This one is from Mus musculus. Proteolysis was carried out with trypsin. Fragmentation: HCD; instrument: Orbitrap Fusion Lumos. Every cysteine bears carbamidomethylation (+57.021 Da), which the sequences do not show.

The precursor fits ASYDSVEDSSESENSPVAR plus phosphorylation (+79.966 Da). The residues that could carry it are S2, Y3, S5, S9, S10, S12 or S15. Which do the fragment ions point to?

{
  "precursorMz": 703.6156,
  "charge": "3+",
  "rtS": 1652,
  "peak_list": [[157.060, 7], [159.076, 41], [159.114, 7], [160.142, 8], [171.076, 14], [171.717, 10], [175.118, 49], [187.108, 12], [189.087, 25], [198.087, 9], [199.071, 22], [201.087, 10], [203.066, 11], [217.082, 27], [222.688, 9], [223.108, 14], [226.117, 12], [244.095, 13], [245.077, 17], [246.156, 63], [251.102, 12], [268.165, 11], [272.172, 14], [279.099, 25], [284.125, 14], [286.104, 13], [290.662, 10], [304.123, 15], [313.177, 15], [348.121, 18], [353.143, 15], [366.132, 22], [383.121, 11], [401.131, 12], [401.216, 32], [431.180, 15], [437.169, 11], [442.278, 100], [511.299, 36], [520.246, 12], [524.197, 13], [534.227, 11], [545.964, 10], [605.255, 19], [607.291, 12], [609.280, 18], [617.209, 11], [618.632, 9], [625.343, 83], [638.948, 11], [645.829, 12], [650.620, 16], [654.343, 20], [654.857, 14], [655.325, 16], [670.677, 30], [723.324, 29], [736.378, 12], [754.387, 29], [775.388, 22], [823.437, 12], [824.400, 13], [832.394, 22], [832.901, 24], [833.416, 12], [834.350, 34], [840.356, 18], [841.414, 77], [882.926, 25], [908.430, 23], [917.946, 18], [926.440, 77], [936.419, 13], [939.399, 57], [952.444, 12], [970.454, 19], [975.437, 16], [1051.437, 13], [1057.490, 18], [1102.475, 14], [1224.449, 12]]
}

Ion(s) y5 at 609.280 and y6 at 723.324: match for S15, no match for S12. When tested against y5 at 609.280, y6 at 723.324 and y8 at 939.399, the placement at S15 holds and the placement at S10 does not. Putting the modification on S15 matches y5 at 609.280, y6 at 723.324 and y8 at 939.399; putting it on S9 does not. The residue carrying it is S15: ASYDSVEDSSESENS[+79.9663]PVAR.

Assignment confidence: 99%
Assignments: 175.12 -> y1 | 246.16 -> y2 | 442.28 -> y4 | 609.28 -> y5 | 723.32 -> y6 | 939.40 -> y8 | 159.08 -> b2 | 437.17 -> b4 | 524.20 -> b5 | 511.30 -> y5-H3PO4 | 625.34 -> y6-H3PO4 | 313.18 -> y6-H3PO4++ | 754.39 -> y7-H3PO4 | 834.35 -> y7-H2O | 841.41 -> y8-H3PO4 | 970.45 -> y9-H3PO4 | 1057.49 -> y10-H3PO4 | 304.12 -> b3-H2O | 605.26 -> b6-H2O | 159.11 -> internal SV-CO | 187.11 -> internal SV | 189.09 -> internal SE-CO | 199.07 -> internal SE-H2O | 203.07 -> internal DS | 217.08 -> internal SE | 223.11 -> internal SY-CO | 244.10 -> internal EN | 245.08 -> internal ED | 251.10 -> internal SY | 268.17 -> internal PVA | 279.10 -> internal YD | 348.12 -> internal SYD-H2O | 366.13 -> internal SYD | 431.18 -> internal DSVE